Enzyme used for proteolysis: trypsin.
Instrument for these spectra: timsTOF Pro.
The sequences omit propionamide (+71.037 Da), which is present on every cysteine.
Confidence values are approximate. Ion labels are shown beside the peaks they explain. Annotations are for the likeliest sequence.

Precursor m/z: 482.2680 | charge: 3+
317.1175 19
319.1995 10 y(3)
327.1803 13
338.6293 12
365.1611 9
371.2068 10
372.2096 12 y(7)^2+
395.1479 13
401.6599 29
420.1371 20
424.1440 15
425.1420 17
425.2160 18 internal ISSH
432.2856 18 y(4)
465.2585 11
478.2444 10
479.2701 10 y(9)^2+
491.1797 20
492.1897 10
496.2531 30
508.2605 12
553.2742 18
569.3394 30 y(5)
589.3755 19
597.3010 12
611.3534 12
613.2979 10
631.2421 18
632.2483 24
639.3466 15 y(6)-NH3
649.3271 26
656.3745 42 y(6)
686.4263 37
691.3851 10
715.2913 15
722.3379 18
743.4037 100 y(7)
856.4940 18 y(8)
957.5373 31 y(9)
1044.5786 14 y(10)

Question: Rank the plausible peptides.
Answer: IWTSTISSHLATK [99%]

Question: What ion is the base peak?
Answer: The ion y(7) gives the peak at m/z 743.4037; it corresponds to the last 7 residues (SSHLATK), charge 1+.

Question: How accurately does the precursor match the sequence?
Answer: The m/z should be 482.2647 in theory, so the error is +6.9 ppm.

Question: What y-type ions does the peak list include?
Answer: y3, y4, y5, y6, y7, y8, y9 and y10.

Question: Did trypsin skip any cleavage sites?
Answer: No missed sites.